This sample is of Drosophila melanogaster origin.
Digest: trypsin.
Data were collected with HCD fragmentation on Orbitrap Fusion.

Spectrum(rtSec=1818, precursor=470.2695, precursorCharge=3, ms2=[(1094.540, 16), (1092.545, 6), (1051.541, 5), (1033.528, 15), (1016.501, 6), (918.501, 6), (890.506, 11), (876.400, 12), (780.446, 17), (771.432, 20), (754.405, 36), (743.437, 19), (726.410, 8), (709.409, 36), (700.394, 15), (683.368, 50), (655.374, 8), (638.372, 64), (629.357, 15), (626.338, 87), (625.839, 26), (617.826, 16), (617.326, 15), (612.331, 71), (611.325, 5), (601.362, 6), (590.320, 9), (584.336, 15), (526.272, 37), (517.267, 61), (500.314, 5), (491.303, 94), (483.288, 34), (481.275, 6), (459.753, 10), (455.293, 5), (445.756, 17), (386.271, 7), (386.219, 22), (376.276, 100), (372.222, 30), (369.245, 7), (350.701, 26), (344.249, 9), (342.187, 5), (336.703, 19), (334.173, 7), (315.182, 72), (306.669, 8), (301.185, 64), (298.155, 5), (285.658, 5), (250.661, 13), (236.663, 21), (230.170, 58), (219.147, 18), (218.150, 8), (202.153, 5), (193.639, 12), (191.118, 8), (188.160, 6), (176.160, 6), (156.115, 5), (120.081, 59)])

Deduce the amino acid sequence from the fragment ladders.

Given a precursor m/z of 470.2695 and a charge of 3+, the neutral mass equals 1407.787 Da.

Stepping through the y ions from the C-terminus, beginning from water plus a proton (19.018):
y1 376.276: +357.258 = K(+229.16)
y2 491.303: +115.027 = D
y3 638.372: +147.069 = F
y4 709.409: +71.037 = A
y5 780.446: +71.037 = A
Remaining mass between the last y ion and MH+: 628.35 = residues not identified by this step

We read the b series from the N-terminus, starting from a proton (1.007):
b1 386.271: +385.264 = R with the terminal +229.16
b2 500.314: +114.043 = N
b3 629.357: +129.043 = E
b4 700.394: +71.037 = A
b5 771.432: +71.038 = A
b6 918.501: +147.069 = F
b7 1033.528: +115.027 = D
Last b ion to whole peptide (MH+, less water): 357.26 = K(+229.16)

[TMT6plex]-RNEAAFDK[TMT6plex], calculated mass 1407.788 Da, is the peptide that was matched.

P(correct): 99%
Annotated peaks: 120.081 -> imm(F); 193.639 -> b1++; 230.170 -> tag ion; 250.661 -> b2++; 306.669 -> b3-NH3++; 315.182 -> b3++; 342.187 -> b4-NH3++; 350.701 -> b4++; 376.276 -> y1+; 386.219 -> b5++; 386.271 -> b1+; 459.753 -> b6++; 483.288 -> b2-NH3+; 491.303 -> y2+; 500.314 -> b2+; 517.267 -> b7++; 601.362 -> a3+; 612.331 -> b3-NH3+; 629.357 -> b3+; 638.372 -> y3+; 683.368 -> b4-NH3+; 700.394 -> b4+; 709.409 -> y4+; 743.437 -> a5+; 754.405 -> b5-NH3+; 771.432 -> b5+; 780.446 -> y5+; 890.506 -> a6+; 918.501 -> b6+; 1016.501 -> b7-NH3+; 1033.528 -> b7+